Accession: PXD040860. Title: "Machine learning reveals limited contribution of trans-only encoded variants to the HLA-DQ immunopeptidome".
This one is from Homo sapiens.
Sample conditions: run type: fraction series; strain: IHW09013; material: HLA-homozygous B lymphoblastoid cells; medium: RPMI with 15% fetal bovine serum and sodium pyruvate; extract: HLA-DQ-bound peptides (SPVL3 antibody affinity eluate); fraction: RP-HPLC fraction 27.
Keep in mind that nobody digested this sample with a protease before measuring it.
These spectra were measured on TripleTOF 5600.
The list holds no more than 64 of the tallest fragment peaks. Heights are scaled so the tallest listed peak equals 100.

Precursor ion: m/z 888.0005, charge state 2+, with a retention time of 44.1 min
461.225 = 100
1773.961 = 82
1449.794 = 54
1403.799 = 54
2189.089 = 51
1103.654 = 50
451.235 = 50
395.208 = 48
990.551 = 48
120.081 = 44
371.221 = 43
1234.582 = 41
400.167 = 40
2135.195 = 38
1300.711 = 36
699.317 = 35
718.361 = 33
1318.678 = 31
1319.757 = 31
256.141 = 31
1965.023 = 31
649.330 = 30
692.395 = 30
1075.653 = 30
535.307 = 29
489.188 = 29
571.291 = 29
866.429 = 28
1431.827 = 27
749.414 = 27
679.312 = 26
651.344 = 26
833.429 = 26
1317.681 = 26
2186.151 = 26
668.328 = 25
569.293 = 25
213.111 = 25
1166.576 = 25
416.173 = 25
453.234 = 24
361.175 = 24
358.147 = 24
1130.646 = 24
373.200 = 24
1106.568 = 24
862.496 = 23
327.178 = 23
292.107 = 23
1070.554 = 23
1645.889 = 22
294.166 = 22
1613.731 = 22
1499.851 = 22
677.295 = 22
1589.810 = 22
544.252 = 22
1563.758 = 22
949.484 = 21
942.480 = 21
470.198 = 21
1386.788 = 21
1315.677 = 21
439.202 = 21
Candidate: RFFLQGIQLNTILPD, firm
PTMs: none
Theoretical neutral mass: 1773.9778 Da
Error: +4.9 ppm
Intensity explained: 19%
Protein's organism: Homo sapiens
Residues the ladder does not order: R1-F3, L4-Q5, N10-I12, L13-D15
Peak labels: {"b3": 451.235, "b5": 692.395, "b6": 749.414, "b7": 862.496, "b8": 990.551, "b9": 1103.654, "b12": 1431.827, "b11-H2O": 1300.711, "b11-NH3²⁺": 651.344, "a9": 1075.653, "Imm-F": 120.081}